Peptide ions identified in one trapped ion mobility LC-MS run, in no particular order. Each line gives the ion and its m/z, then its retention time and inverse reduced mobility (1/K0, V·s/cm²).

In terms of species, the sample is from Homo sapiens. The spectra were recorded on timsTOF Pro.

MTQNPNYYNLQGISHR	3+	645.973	43.6	0.897
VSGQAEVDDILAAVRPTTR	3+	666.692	72.3	0.945
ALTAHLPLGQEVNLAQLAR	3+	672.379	75.7	0.884
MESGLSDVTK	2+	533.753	31.7	0.847
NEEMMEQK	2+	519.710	16.8	0.852
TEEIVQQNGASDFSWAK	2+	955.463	61.0	1.142
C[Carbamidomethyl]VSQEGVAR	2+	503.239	15.6	0.812
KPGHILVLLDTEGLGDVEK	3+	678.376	66.3	0.905
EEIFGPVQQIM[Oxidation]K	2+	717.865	57.2	1.003
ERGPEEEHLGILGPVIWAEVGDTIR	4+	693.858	90.8	0.838
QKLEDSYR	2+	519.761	16.2	0.857
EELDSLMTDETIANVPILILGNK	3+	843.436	106.0	0.951
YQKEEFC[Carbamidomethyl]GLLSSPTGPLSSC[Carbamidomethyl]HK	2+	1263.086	56.6	1.292
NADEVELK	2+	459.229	24.6	0.775
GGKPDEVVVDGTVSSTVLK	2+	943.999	50.9	1.131